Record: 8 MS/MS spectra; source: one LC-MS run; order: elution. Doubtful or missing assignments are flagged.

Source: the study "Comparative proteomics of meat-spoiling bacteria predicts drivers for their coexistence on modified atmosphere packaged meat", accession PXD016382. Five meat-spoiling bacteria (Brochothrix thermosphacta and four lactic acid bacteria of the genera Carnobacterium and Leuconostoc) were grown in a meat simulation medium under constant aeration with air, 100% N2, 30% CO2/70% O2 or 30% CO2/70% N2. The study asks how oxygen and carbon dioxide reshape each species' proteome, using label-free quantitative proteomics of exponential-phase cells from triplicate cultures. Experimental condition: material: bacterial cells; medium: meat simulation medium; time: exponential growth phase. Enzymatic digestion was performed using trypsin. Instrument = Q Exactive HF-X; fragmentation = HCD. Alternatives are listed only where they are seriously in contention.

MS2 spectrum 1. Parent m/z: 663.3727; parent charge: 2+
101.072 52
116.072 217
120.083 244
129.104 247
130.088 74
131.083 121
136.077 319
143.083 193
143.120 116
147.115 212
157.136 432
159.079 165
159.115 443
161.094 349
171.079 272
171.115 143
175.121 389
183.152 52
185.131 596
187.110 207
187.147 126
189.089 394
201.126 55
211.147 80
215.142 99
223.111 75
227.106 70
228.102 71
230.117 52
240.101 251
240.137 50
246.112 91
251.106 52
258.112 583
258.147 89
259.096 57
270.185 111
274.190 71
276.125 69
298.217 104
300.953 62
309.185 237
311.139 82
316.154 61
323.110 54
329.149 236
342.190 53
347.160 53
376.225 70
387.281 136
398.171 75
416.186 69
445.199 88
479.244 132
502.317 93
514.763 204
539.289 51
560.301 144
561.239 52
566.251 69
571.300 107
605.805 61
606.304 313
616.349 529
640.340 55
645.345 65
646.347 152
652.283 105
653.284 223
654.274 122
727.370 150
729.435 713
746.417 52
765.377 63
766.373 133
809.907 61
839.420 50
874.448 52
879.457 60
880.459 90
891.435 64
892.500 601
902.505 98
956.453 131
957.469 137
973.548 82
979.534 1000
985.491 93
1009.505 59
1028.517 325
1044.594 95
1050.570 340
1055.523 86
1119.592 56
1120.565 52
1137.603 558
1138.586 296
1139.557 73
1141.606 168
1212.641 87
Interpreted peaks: y1 +K 147.115, y3 +TQ 376.225, y4 +Y 539.289, y5 +T 640.340, y6 +S 727.370, y7 +F 874.448, y8 2+ +T[-18.0106] 479.244, y9 +A 1028.517, y9 2+ 514.763, y10 +L 1141.606, y10 2+ 571.300, y11 +A 1212.641, b2 +IA 185.131, b3 +L 298.217, y1-H2O 129.104, y1-NH3 130.088, y2-NH3 258.147, a2 157.136, imm Q 101.072, imm F 120.083, imm Y 136.077
Assignment: IALAT[-18.0106]FSTYTQK
ID confidence: 0.90
Other contenders: n/a
Precursor error: +21.2 ppm
Matched intensity: 22%
Observed mass: 1324.731 Da

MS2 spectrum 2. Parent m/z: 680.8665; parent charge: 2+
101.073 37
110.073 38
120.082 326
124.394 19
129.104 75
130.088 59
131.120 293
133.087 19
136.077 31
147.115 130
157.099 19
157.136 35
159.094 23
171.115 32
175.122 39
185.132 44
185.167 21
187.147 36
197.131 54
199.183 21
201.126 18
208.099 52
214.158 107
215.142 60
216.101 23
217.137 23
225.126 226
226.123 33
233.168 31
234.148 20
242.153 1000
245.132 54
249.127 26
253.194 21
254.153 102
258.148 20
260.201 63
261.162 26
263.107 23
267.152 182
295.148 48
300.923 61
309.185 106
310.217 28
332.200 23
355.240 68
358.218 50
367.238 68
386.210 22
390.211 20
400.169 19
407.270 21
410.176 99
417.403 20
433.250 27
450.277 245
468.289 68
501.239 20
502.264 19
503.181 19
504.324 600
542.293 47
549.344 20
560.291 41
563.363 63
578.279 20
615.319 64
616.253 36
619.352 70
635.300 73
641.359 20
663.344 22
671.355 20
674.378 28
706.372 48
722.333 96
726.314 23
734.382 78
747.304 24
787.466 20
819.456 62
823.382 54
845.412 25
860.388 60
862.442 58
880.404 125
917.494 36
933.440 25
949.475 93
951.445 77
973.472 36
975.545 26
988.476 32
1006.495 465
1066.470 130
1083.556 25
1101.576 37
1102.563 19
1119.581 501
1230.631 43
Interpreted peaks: y1 +K 147.115, y2 +I 260.201, y3 +F 407.270, y4 +P 504.324, y5 +D 619.352, y6 +D 734.382, y7 +Q 862.442, y8 +S 949.475, y9 +G 1006.495, y10 +I 1119.581, y10 2+ 560.291, b2 +IQ 242.153, b3 +I 355.240, y1-H2O 129.104, y1-NH3 130.088, y7-NH3 845.412, y10-H2O 1101.576, y10-NH3 1102.563, y11-H2O 2+ 615.319, b2-NH3 225.126, a2 214.158, internal IG 171.115, internal SQ 216.101, internal PF-CO 217.137, internal FI-CO 233.168, internal PF 245.132, internal IGS 258.148, internal FI 261.162, internal PFI 358.218, internal QIGS 386.210, imm Q 101.073, imm F 120.082
Assignment: IQIGSQDDPFIK
ID confidence: 0.99
Other contenders: n/a
Precursor error: +11.0 ppm
Matched intensity: 57%
Observed mass: 1359.718 Da

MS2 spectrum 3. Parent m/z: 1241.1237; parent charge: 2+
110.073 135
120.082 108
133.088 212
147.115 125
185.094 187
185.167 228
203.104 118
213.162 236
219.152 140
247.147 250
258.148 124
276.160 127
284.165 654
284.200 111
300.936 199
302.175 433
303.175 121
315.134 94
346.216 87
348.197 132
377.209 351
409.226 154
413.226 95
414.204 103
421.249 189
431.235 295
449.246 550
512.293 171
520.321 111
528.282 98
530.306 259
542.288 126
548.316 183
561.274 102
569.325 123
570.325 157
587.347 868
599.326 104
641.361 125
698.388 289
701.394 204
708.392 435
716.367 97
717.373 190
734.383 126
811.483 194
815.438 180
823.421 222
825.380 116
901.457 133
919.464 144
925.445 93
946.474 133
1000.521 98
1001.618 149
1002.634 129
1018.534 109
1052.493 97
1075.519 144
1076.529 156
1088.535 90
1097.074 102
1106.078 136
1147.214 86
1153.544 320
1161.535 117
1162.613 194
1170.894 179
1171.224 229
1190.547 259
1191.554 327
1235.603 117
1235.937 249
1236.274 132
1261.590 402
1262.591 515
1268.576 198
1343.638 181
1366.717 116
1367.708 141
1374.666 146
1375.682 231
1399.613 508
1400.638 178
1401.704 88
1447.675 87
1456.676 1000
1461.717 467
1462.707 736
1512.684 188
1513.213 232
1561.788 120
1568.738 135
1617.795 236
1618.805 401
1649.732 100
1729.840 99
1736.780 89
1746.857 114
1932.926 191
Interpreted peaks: y1 +K 147.115, y2 +E 276.160, y3 +T 377.209, y5 +PL 587.347, y6 +N 701.394, y7 +N 815.438, y8 +M 946.474, y9 +E 1075.519, y10 +D 1190.547, y11 +A 1261.590, y12 +L 1374.666, y13 +S 1461.717, y15 +GV 1617.795, b2 +TT 203.104, b3 +V 302.175, b4 +F 449.246, b5 +V 548.316, b7 +GE 734.383, b9 +QG 919.464, b10 +V 1018.534, y2-H2O 258.148, y5-NH3 570.325, b2-H2O 185.094, b3-H2O 284.165, b4-H2O 431.235, b5-H2O 530.306, b7-H2O 716.367, b9-H2O 901.457, b10-H2O 1000.521, b11-NH3 1088.535, a4 421.249, a5 520.321, internal GEQ 315.134, internal VFV 346.216, internal TVF 348.197, internal VGEQ 414.204, imm F 120.082, b7-H2O isotope 717.373, y9 isotope 1076.529, y10 isotope 1191.554, y11 isotope 1262.591, y15 isotope 1618.805
Assignment: TTVFVGEQGVSLADEMNNPLTEK selected as M+2
ID confidence: 0.99
Other contenders: n/a
Matched intensity: 47%
Observed mass: 2480.233 Da (M+2 peak)

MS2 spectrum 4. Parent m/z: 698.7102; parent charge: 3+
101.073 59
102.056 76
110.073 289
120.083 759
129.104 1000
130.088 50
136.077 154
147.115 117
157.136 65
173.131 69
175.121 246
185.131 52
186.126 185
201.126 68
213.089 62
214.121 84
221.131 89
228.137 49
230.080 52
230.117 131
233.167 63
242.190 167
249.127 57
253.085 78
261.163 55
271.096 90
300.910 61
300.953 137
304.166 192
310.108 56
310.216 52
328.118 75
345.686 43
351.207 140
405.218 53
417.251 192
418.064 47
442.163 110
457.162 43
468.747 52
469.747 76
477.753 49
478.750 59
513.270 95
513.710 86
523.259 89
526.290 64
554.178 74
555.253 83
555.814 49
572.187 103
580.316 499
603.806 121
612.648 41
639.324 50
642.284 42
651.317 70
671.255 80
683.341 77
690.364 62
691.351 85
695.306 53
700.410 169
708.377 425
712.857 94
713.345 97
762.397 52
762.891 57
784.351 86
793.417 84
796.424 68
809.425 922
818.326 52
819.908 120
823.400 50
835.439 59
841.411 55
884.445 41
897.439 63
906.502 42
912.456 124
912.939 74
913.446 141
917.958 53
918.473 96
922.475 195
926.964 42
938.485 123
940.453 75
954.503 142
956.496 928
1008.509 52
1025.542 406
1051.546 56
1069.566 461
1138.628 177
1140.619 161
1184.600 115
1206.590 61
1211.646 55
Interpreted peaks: y1 +R 175.121, y2 +E 304.166, y3 +L 417.251, y4 +Y 580.316, y5 +Q 708.377, y6 +T 809.425, y6 2+ 405.218, y7 +F 956.496, y7 2+ 478.750, y8 +L 1069.566, y9 +A 1140.619, y10 +A 1211.646, y16 2+ 926.964, b2 +IK 242.190, b6 683.341, b7 +L 796.424, b9 +SA 954.503, b9 2+ 477.753, b10 +A 1025.542, b10 2+ 513.270, b11 +L 1138.628, y5-H2O 690.364, y5-NH3 691.351, y5-H2O 2+ 345.686, y7-H2O 938.485, y7-H2O 2+ 469.747, y8-H2O 2+ 526.290, y16-H2O 2+ 917.958, b9-H2O 2+ 468.747, b10-NH3 1008.509, internal AL-CO 157.136, internal LS-CO 173.131, internal AL 185.131, internal LS 201.126, internal PD 213.089, internal FT-CO 221.131, internal DN 230.080, internal TQ 230.117, internal LF-CO 233.167, internal FT 249.127, internal LF 261.163, internal PDNN[+0.9840] 442.163, internal PDNN[+0.9840]LS 642.284, imm Q 101.073, imm E 102.056, imm F 120.083, imm Y 136.077
Assignment: IKPDNN[+0.9840]LSAALFTQYLER
ID confidence: 0.50
Other contenders: IKPDN[+0.9840]NLSAALFTQYLER - 0.45
Same sequence; the site is what is uncertain.
Observed mass: 2093.109 Da

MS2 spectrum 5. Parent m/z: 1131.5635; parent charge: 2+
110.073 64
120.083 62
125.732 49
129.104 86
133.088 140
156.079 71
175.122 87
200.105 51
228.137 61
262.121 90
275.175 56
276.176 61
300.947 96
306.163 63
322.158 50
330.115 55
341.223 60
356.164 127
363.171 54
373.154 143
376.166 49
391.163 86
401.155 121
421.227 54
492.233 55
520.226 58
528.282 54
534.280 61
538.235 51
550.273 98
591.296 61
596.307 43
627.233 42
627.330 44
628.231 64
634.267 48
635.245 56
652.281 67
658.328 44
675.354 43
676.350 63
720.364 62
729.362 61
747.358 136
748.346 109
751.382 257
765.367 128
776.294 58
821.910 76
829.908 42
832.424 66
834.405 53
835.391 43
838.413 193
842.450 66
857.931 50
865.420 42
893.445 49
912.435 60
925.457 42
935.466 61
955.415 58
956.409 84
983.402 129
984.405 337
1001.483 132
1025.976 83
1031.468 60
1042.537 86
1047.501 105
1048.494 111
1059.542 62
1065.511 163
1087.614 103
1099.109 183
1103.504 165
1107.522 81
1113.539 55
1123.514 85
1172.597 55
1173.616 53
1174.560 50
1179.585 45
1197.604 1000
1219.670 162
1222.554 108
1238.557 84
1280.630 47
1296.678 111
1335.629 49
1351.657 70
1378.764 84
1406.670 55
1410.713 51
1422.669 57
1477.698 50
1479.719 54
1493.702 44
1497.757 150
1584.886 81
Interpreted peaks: y1 +H 156.079, y3 +AE 356.164, y7 751.382, y8 +S 838.413, y9 +Y 1001.483, y11 +PV 1197.604, y12 +V 1296.678, y13 +N 1410.713, y14 +S 1497.757, b3 +EFN 391.163, b4 +F 538.235, b5 +N 652.281, b6 +I 765.367, b9 +SNV 1065.511, y11-H2O 1179.585, b3-H2O 373.154, b4-H2O 520.226, b5-H2O 634.267, b5-NH3 635.245, b6-H2O 747.358, b6-NH3 748.346, b9-H2O 1047.501, b9-NH3 1048.494, a3 363.171, internal NFN 376.166, internal PNAIAE 596.307, internal PVYSPN 658.328, imm H 110.073, imm F 120.083
Assignment: EFNFNISNVPVYSPNAIAEH
ID confidence: 0.99
Other contenders: n/a
Precursor error: +16.4 ppm
Matched intensity: 41%
Observed mass: 2261.112 Da

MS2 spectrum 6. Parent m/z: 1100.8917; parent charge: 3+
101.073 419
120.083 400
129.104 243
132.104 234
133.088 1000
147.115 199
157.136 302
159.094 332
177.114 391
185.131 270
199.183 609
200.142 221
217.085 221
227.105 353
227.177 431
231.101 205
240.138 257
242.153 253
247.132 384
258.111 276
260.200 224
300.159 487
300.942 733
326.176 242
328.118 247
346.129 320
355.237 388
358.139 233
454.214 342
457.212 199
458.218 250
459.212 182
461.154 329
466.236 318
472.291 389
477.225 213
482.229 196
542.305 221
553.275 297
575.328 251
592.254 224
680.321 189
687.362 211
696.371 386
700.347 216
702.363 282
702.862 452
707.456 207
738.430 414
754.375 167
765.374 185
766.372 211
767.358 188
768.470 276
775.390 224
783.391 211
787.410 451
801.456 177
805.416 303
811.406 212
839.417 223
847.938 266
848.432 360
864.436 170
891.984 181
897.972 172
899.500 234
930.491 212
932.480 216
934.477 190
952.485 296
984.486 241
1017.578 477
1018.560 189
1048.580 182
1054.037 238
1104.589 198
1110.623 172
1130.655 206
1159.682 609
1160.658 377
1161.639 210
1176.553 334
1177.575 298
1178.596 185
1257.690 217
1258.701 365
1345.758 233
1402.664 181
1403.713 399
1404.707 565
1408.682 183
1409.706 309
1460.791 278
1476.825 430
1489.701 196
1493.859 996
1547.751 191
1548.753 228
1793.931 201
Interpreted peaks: y1 +L 132.104, y2 +D 247.132, y4 +TE 477.225, y5 +D 592.254, b3 +EGI 300.159, b16 2+ 847.938, b17 +V 1793.931, b20 2+ +SPE 1054.037, y4-H2O 459.212, y23-NH3 2+ 1176.553, b5-H2O 542.305, b18-NH3 2+ 932.480, imm Q 101.073, imm F 120.083
Assignment: EGILFEQIAANTGHNVVSPEPAAM[+15.9949]TIDTEDL selected as M+2
ID confidence: 0.80
Other contenders: n/a
Observed mass: 3299.653 Da (M+2 peak)

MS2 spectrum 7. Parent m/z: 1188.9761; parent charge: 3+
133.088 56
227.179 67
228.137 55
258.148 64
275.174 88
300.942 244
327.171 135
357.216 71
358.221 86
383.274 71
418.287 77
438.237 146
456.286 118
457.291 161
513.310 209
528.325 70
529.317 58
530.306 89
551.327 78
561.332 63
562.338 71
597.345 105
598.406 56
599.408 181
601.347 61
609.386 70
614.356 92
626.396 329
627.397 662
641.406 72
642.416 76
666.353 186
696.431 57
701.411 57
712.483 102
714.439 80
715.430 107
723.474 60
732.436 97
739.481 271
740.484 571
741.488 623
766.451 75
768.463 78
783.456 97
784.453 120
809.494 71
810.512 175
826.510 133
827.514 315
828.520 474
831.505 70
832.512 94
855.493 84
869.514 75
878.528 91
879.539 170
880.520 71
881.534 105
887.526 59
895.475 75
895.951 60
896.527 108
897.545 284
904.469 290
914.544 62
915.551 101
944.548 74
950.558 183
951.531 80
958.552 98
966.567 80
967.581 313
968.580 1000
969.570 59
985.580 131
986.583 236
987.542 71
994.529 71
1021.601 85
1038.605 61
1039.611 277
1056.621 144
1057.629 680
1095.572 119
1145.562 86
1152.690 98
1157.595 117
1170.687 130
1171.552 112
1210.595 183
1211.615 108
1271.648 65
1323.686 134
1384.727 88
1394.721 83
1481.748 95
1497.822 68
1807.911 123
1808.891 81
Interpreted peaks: y2 +QK 275.174, y3 +Y 438.237, y4 +L 551.327, y5 +D 666.353, y8 +TNI 994.529, y9 +T 1095.572, y10 +D 1210.595, y11 +L 1323.686, y12 +A 1394.721, y13 +S 1481.748, y16 +PTQ 1807.911, y16 2+ 904.469, b6 614.356, y2-NH3 258.148, y16-H2O 2+ 895.475, y16-NH3 2+ 895.951
Assignment: TALTNLM[+15.9949]GQNLGGLIIEPTQSALDTTNIDLYQK selected as M+2
ID confidence: 0.75
Other contenders: TALTNLM[+15.9949]GQN[+0.9840]LGGLIIEPTQSALDTTNIDLYQK selected as M+1 - 0.05; TALTNLMGQNLGGLIIEP[+15.9949]TQSALDTTNIDLYQK selected as M+2 - 0.05
Observed mass: 3563.906 Da (M+2 peak)

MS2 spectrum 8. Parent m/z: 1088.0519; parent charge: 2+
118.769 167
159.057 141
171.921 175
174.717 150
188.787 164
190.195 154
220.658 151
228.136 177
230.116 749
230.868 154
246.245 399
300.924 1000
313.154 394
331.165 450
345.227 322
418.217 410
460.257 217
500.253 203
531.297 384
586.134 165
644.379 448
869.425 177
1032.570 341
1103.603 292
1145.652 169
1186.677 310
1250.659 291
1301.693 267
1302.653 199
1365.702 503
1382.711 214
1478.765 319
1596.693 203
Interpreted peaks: y3 +VAR 345.227, y4 +D 460.257, y5 +A 531.297, y6 +L 644.379, y10 1103.603, y11 +F 1250.659, y12 +D 1365.702, y13 +I 1478.765, b2 +TQ 230.116, b3 +T 331.165, y11-CH4SO 1186.677, y12-CH4SO 1301.693, b3-H2O 313.154
Assignment: TQTMSFIDFQM[+15.9949]AILADVAR selected as M+1
ID confidence: 0.99
Other contenders: n/a
Matched intensity: 50%
Observed mass: 2174.089 Da (M+1 peak)